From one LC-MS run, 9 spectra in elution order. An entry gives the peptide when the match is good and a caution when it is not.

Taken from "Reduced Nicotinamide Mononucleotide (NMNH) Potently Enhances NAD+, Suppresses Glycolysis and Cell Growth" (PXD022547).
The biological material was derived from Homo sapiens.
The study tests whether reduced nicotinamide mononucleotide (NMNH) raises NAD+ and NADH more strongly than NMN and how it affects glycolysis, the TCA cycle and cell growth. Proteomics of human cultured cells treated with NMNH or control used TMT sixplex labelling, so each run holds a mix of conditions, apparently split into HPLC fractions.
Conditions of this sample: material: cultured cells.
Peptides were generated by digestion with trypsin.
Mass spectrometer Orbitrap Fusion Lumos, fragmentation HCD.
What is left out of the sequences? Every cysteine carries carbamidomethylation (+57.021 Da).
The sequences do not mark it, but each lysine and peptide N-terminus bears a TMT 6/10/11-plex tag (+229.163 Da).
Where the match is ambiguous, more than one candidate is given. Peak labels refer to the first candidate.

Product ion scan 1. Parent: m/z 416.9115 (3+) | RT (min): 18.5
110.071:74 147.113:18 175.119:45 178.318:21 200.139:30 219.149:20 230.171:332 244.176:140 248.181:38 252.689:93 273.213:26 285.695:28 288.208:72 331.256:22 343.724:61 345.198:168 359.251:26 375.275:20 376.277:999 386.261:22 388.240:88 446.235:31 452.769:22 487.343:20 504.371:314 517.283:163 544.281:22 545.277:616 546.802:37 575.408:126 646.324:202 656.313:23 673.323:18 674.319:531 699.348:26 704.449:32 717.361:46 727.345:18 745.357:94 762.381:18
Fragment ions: 376.277 [y1 +K], 704.449 [y4 +QLS], 452.769 [y6(2+) +AE], 345.198 [b1 +D], 545.277 [b3 +AE], 359.251 [y1-NH3], 343.724 [y4-H2O(2+)], 656.313 [b4-NH3], 388.240 [a2], 517.283 [a3], 230.171 [intact tag]
Assignment: DAEQLSK
ID confidence: 45%
Not ruled out: DAELQSK [40%]
More than one sequence is compatible with the scan.
Measured neutral mass: 1247.713 Da

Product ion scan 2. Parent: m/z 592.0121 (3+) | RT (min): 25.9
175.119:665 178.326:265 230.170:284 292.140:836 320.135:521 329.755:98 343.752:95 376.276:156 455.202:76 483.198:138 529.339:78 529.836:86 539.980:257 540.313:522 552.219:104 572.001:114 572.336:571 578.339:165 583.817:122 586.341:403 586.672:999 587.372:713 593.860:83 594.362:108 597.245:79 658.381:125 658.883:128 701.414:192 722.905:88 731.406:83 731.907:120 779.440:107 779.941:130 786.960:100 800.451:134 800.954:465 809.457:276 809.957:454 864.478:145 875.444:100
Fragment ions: 175.119 [y1 +R], 343.752 [b2(2+) +KV], 529.339 [b5(2+) +LEE], 593.860 [b6(2+) +E], 658.381 [b7(2+) +E], 800.451 [b9(2+) +QR], 586.341 [precursor-NH3(3+)], 230.170 [intact tag], 529.836 [b5(2+) iso1], 594.362 [b6(2+) iso1], 658.883 [b7(2+) iso1]
Assignment: KVLEEEEQRR
ID confidence: 99%
Not ruled out: none
Share of listed intensity explained: 21% | Measured neutral mass: 1773.014 Da | Residues whose order the peaks leave open: K1-V2, L3-E5, Q8-R9

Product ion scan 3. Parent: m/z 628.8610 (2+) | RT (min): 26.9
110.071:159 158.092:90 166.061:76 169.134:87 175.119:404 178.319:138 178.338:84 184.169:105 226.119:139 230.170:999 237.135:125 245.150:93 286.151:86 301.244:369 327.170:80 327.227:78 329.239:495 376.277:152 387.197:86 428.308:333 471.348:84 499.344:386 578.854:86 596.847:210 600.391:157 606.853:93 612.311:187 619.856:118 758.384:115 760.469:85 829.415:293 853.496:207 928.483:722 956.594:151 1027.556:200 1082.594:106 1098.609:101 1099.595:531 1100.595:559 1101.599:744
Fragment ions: 175.119 [y1 +R], 758.384 [y6], 829.415 [y7 +A], 928.483 [y8 +V], 329.239 [b1 +V], 428.308 [b2 +V], 499.344 [b3 +A], 853.496 [b6 +EPQ], 1082.594 [b8 +TQ], 158.092 [y1-NH3], 286.151 [y2-NH3], 387.197 [y3-NH3], 612.311 [y5-NH3], 301.244 [a1], 471.348 [a3], 619.856 [precursor-H2O(2+)], 226.119 [internal-PQ], 230.170 [intact tag]
Assignment: VVAEPQTQR
ID confidence: 99%
Not ruled out: none
Share of listed intensity explained: 56% | Measured neutral mass: 1255.707 Da | Residues whose order the peaks leave open: E4-Q6, T7-Q8

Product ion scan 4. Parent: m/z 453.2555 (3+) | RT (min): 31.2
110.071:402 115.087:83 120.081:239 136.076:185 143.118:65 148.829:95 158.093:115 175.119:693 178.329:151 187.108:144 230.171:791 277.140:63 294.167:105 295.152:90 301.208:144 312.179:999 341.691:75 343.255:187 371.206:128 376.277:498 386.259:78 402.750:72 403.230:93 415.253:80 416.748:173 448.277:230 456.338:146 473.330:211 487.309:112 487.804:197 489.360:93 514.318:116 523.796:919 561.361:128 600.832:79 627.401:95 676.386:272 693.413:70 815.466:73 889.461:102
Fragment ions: 175.119 [y1 +R], 312.179 [y2 +H], 341.691 [y5(2+) +RVD], 301.208 [b1 +A], 448.277 [b2 +F], 561.361 [b3 +L], 676.386 [b4 +D], 416.748 [b5(2+) +R], 523.796 [b7(2+) +VD], 158.093 [y1-NH3], 294.167 [y2-H2O], 295.152 [y2-NH3], 815.466 [b5-NH3], 371.206 [internal-DRV], 110.071 [immonium H], 120.081 [immonium F], 230.171 [intact tag]
Assignment: AFLDRVDHR
ID confidence: 99%
Not ruled out: none
Share of listed intensity explained: 65% | Measured neutral mass: 1356.745 Da | Residues whose order the peaks leave open: V6-D7

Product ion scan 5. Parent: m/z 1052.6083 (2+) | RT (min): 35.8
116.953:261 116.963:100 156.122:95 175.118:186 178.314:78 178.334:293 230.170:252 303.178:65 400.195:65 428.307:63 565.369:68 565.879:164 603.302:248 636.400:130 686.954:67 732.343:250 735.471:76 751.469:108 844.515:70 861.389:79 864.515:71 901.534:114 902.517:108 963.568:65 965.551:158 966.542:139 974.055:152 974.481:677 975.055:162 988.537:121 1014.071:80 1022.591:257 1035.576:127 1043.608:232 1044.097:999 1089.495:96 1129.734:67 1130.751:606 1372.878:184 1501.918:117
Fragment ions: 175.118 [y1 +R], 303.178 [y2 +Q], 603.302 [y4 +WN], 732.343 [y5 +E], 861.389 [y6 +E], 974.481 [y7 +L], 1089.495 [y8 +D], 902.517 [y10(2+) +KK], 1130.751 [b4], 1372.878 [b6 +LE], 686.954 [b6(2+)], 1501.918 [b7 +E], 751.469 [b7(2+)], 844.515 [b8(2+) +W], 901.534 [b9(2+) +N], 965.551 [b10(2+) +Q], 400.195 [y3-NH3], 1043.608 [precursor-H2O(2+)], 1044.097 [precursor-NH3(2+)], 230.170 [intact tag]
Assignment: AKKDLEEWNQR
ID confidence: 99%
Not ruled out: none
Share of listed intensity explained: 65% | Measured neutral mass: 2103.202 Da | Residues whose order the peaks leave open: none

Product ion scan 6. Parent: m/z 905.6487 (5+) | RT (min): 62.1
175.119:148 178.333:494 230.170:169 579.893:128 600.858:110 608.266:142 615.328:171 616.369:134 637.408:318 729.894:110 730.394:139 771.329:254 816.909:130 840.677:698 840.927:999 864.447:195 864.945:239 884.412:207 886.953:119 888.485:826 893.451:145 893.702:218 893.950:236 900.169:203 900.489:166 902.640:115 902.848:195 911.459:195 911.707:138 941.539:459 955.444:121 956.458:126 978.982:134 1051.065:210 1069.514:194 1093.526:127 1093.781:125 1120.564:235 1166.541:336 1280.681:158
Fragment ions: 175.119 [y1 +R], 608.266 [y4 +CIC], 771.329 [y5 +Y], 884.412 [y6 +L], 955.444 [y7 +A], 1166.541 [y9 +PN], 615.328 [b4], 600.858 [b7(2+) +IKD], 729.894 [b9(2+) +EE], 864.447 [b12(2+) +PGD], 230.170 [intact tag], 730.394 [b9(2+) iso1], 864.945 [b12(2+) iso1]
Assignment: AAQDIKDEEPGDLGRPKPECEGYDPNALYCICR
ID confidence: 90%
Not ruled out: none
Share of listed intensity explained: 24% | Measured neutral mass: 4523.207 Da | Residues whose order the peaks leave open: A1-D4, I5-D7, P10-D12, L13-D24, P25-N26, C30-C32

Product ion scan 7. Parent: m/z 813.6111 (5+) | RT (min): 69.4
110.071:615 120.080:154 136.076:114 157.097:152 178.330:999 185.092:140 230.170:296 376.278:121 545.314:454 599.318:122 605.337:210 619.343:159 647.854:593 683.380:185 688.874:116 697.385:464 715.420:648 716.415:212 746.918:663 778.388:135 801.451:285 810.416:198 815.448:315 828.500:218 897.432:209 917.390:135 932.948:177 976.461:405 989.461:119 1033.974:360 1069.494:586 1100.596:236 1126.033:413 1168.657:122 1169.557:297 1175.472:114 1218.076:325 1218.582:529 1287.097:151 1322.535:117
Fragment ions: 917.390 [y7], 1175.472 [y9 +EE], 1322.535 [y10 +F], 897.432 [y12(2+) +NK], 932.948 [y13(2+) +A], 976.461 [y14(2+) +S], 1033.974 [y15(2+) +D], 1069.494 [y16(2+) +A], 1126.033 [y17(2+) +L], 1169.557 [y18(2+) +S], 1218.076 [y19(2+) +P], 545.314 [b3 +TVD], 715.420 [b5 +LG], 828.500 [b6 +L], 1100.596 [b9 +TGN], 619.343 [b10(2+) +H], 647.854 [b11(2+) +G], 697.385 [b12(2+) +V], 746.918 [b13(2+) +V], 815.448 [b14(2+) +H], 605.337 [b16(3+) +PS], 688.874 [b12-NH3(2+)], 157.097 [internal-GV], 185.092 [internal-PS], 110.071 [immonium H], 120.080 [immonium F], 136.076 [immonium Y], 230.170 [intact tag], 1218.582 [y19(2+) iso1]
Assignment: TVDLGLTGNHGVVHPSLADSANKFEENTYCFGR
ID confidence: 99%
Not ruled out: none
Share of listed intensity explained: 78% | Measured neutral mass: 4063.019 Da | Residues whose order the peaks leave open: T1-D3, L4-G5, T7-N9, N22-K23, N27-R33

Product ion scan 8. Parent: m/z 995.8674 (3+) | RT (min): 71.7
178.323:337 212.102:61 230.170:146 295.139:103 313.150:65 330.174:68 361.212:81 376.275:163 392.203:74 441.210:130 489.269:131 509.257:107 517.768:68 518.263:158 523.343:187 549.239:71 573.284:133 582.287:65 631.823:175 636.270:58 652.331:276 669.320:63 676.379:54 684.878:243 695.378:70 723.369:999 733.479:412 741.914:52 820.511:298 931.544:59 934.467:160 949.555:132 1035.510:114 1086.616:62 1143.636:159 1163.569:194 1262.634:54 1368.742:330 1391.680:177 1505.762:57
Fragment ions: 376.275 [y1 +K], 523.343 [y2 +F], 733.479 [y4 +PI], 820.511 [y5 +S], 949.555 [y6 +E], 1086.616 [y7 +H], 1143.636 [y8 +G], 1368.742 [y10 +PQ], 684.878 [y10(2+)], 361.212 [b1 +M], 489.269 [b2 +Q], 652.331 [b3 +Y], 723.369 [b4 +A], 934.467 [b6 +PN], 1035.510 [b7 +T], 1163.569 [b8 +Q], 1262.634 [b9 +V], 1391.680 [b10 +E], 931.544 [y6-H2O], 695.378 [a4], 212.102 [internal-PN], 295.139 [internal-PNT-H2O], 313.150 [internal-PNT], 441.210 [internal-PNTQ], 549.239 [internal-PQGHE], 636.270 [internal-PQGHES], 669.320 [internal-PNTQVE], 230.170 [intact tag]
Assignment: MQYAPNTQVEILPQGHESPIFK
ID confidence: 99%
Not ruled out: none
Share of listed intensity explained: 79% | Measured neutral mass: 2984.580 Da | Residues whose order the peaks leave open: P5-N6, P13-Q14, P19-I20

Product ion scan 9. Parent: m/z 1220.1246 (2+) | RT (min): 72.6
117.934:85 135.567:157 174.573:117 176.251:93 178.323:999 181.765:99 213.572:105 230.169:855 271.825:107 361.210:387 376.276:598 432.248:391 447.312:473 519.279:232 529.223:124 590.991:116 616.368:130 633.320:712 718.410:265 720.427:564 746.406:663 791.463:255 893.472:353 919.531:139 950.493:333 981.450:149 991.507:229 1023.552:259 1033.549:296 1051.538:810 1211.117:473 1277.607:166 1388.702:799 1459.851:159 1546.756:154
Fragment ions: 376.276 [y1 +K], 447.312 [y2 +A], 720.427 [y4 +SW], 791.463 [y5 +A], 919.531 [y6 +Q], 1033.549 [y7 +N], 1388.702 [y10 +PEE], 1546.756 [y12 +GT], 361.210 [b1 +M], 432.248 [b2 +A], 519.279 [b3 +S], 633.320 [b4 +N], 746.406 [b5 +I], 893.472 [b6 +F], 950.493 [b7 +G], 1051.538 [b8 +T], 616.368 [y3-NH3], 718.410 [a5], 1023.552 [a8], 1211.117 [precursor-H2O(2+)], 230.169 [intact tag]
Assignment: MASNIFGTPEENQASWAK
ID confidence: 99%
Not ruled out: none
Share of listed intensity explained: 77% | Measured neutral mass: 2438.235 Da | Residues whose order the peaks leave open: P9-E11, S15-W16